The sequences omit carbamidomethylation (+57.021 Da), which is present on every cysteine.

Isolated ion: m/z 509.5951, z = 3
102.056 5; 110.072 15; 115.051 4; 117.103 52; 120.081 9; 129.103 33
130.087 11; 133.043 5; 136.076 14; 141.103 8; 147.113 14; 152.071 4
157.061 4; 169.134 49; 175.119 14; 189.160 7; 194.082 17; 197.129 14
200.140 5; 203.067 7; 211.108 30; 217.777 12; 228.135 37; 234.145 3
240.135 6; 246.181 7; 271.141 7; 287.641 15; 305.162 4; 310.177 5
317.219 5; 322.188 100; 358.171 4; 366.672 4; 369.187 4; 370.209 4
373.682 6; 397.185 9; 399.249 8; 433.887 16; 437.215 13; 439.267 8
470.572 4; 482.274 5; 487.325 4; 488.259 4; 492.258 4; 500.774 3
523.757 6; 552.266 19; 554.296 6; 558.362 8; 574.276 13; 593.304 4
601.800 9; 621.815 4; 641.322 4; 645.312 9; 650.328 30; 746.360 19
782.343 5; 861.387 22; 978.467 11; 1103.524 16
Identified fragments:
mz,ion
175.119,y1 +R
322.188,y2 +F
437.215,y3 +D
574.276,y4 +H
287.641,y4 2+
645.312,y5 +A
746.360,y6 +T
373.682,y6 2+
861.387,y7 +D
1103.524,y8 +K(gg)
552.266,y8 2+
601.800,y9 2+ +V
650.328,y10 2+ +P
433.887,y10 3+
228.135,b2 +VQ
305.162,y2-NH3
641.322,y10-H2O 2+
211.108,b2-NH3
200.140,a2
169.134,internal-PV-CO
197.129,internal-PV
358.171,internal-K(gg)D
439.267,internal-PVK(gg)
554.296,internal-PVK(gg)D
110.072,imm(H)
120.081,imm(F)
Ranking: {"VQPVK(gg)DTAHDFR": "99%"}
PTMs: a diglycine remnant of ubiquitin on K5; Elemental formula: C66H103N21O21; Bond coverage: 10 of 11; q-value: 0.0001; Neutral mass: 1525.763 Da

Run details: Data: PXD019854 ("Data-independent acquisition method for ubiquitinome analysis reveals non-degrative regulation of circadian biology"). Sampled organism(s): Homo sapiens. Recorded for this sample: strain: U2OS; material: cells; treatment: MG132 (proteasome inhibitor); dose: 10 µM; time: 4 h; medium: DMEM with 10% fetal bovine serum; extract: diGly (K-ε-GG) antibody enrichment; fraction: pool P2. enzyme=trypsin. Peptides were fragmented with HCD and the spectra were recorded on Q Exactive.